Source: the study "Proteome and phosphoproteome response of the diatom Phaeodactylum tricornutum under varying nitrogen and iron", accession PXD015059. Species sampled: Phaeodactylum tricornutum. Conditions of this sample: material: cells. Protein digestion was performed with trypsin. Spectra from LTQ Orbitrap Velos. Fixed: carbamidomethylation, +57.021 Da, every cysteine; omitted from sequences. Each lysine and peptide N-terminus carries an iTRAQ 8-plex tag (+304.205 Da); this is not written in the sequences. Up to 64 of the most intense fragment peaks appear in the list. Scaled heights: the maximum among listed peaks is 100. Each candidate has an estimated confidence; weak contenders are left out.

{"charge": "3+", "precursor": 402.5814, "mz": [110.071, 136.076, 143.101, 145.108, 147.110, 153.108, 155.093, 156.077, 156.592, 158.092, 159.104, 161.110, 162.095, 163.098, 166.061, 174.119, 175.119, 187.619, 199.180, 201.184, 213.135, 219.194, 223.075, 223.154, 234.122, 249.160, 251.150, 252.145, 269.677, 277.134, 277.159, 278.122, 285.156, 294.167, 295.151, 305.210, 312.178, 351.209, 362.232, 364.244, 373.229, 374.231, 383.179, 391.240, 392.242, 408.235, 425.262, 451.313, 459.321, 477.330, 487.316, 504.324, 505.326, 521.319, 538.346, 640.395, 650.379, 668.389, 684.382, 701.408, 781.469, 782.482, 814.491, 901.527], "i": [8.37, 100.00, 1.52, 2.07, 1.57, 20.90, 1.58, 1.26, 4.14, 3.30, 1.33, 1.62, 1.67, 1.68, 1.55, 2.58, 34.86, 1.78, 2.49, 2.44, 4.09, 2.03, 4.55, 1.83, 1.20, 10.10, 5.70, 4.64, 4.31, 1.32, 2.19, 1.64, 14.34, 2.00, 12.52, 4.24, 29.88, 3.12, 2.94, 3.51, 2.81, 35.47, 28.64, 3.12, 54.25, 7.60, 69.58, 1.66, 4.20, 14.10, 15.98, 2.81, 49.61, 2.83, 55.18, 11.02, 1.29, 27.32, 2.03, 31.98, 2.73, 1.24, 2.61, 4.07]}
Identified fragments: y1+ +R (175.119), y2+ +H (312.178), y2++ (156.592), y3+ +L (425.262), y3++ (213.135), y4+ +I (538.346), y4++ (269.677), y5+ +Y (701.408), y5++ (351.209), y6+ +L (814.491), b1+ +S (392.242), b2+ +L (505.326), b3+ +Y (668.389), b4+ +I (781.469), y1-NH3+ (158.092), y2-H2O+ (294.167), y2-NH3+ (295.151), y3-NH3+ (408.235), y4-NH3+ (521.319), y5-NH3+ (684.382), b2-H2O+ (487.316), b3-H2O+ (650.379), a1+ (364.244), a2+ (477.330), a3+ (640.395), internal-LH-CO (223.154), internal-LH (251.150), Imm-H (110.071), Imm-Y (136.076), cleaved tag (305.210)
Assignment: SLYILHR (confidence 0.99)
PTMs: only the fixed ones; Molecular formula: C49[13C]7H92N15[15N]O13; Theoretical neutral mass: 1204.7235 Da; Precursor mass error: -0.9 ppm; Backbone bonds with an ion: 6 of 6; Taxon: Phaeodactylum tricornutum; Residues the ladder does not order: none